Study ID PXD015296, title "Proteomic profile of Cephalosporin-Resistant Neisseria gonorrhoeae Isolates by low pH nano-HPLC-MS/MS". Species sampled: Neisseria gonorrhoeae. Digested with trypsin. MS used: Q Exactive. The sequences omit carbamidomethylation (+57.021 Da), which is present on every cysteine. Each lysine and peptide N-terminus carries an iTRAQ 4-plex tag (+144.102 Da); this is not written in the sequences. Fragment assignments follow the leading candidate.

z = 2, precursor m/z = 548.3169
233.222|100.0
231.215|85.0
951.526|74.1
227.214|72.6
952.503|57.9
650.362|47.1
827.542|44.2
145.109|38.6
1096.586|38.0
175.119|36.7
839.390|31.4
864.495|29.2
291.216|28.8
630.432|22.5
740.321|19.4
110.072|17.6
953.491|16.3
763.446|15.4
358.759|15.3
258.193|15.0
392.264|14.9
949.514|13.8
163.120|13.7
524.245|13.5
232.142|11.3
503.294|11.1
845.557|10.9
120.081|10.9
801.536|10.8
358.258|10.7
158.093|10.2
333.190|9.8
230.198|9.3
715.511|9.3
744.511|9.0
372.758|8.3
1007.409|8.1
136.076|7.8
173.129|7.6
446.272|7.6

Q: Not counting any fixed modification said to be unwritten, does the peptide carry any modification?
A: None.

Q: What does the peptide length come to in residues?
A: Residue count: 9.

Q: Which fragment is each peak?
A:
650.362	b(5)
145.109	intact tag
175.119	y(1)
864.495	y(8)
763.446	y(7)
232.142	b(1)
503.294	b(4)
120.081	imm F
158.093	y(1)-NH3
333.190	b(2)
446.272	b(3)

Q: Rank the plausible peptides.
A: STIGFATVR (99%)

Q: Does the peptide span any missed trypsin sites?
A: None present.